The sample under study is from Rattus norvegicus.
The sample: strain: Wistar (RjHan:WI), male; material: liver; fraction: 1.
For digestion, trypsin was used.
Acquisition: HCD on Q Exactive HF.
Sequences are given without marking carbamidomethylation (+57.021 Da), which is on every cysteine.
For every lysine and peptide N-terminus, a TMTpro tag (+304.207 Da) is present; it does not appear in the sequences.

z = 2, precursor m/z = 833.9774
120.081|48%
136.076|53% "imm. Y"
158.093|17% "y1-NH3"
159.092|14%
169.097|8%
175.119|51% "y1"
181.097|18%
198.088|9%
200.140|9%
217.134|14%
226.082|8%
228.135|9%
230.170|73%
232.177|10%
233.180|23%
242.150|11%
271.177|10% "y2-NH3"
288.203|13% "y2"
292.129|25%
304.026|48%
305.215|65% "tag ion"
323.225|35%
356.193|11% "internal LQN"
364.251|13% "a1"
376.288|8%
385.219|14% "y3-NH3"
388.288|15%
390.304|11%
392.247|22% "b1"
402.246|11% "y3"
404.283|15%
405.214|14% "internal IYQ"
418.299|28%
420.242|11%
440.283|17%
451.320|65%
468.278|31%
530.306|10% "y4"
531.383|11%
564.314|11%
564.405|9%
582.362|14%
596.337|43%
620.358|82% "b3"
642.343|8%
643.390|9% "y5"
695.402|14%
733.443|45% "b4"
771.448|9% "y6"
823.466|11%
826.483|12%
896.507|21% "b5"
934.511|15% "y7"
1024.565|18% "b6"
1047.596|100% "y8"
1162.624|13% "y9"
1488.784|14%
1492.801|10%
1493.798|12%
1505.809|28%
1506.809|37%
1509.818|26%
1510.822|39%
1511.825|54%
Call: SLDIYQLQNLR
Estimated probability: 99%
Modifications: only the fixed ones; Elemental formula: C68[13C]7H124N18[15N]2O22; Monoisotopic mass: 1665.9375 Da; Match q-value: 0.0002; Neutral mass: 1665.940 Da